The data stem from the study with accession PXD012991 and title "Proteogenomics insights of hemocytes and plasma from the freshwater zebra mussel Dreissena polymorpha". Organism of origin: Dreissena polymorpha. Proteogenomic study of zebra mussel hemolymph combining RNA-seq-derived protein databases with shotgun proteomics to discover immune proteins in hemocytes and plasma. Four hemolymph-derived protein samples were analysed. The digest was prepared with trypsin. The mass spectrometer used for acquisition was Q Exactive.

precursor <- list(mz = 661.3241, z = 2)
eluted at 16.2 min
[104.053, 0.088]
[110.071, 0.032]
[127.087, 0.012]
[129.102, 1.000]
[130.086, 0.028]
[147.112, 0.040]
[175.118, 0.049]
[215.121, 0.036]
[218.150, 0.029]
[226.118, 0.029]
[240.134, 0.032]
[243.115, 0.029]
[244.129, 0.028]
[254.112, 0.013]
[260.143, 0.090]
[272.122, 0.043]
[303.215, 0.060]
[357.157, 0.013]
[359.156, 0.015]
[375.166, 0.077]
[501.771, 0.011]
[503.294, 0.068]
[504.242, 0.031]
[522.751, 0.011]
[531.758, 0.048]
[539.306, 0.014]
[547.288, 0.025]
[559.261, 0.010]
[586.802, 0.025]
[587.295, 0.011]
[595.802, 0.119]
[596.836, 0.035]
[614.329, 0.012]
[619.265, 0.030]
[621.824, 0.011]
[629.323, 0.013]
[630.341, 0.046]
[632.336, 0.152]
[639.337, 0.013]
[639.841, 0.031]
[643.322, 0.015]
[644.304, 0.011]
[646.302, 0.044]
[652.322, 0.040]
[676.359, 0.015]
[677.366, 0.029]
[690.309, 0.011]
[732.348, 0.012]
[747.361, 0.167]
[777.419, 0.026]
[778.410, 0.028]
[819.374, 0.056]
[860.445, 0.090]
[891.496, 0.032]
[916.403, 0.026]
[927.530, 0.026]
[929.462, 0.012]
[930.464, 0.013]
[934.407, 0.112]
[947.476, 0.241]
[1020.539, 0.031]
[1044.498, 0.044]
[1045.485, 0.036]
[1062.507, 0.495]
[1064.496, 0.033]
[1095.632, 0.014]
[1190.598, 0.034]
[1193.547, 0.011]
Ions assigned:
104.053 → Imm-M
129.102 → y1-H2O
130.086 → y1-NH3
147.112 → y1
243.115 → b2-NH3
244.129 → int. KD
260.143 → b2
303.215 → y2
357.157 → b3-H2O
375.166 → b3
503.294 → y4
522.751 → y9-H2O 2+
531.758 → y9 2+
586.802 → y10-H2O 2+
587.295 → y10-NH3 2+
595.802 → y10 2+
614.329 → y5-H2O
632.336 → y5
652.322 → prec-H2O 2+
690.309 → b6
747.361 → y6
860.445 → y7
929.462 → y8-H2O
930.464 → y8-H2O isotope
947.476 → y8
1044.498 → y9-H2O
1045.485 → y9-NH3
1062.507 → y9
1190.598 → y10
Best candidate: MKDSLDEAERK
Reliability: high
Modifications: none
Molecular formula: C53H92N16O21S
Calculated mass: 1320.6344 Da
Mass error: -0.5 ppm
Explained intensity: 74%
Backbone bonds with an ion: 9 of 10
Protein match: Calreticulin (DPMN_030533, A0A9D4RI67)
Residues: 358-368
Taxon: Dreissena polymorpha
Neutral mass: 1320.634 Da
Residues whose order the peaks leave open: A8-E9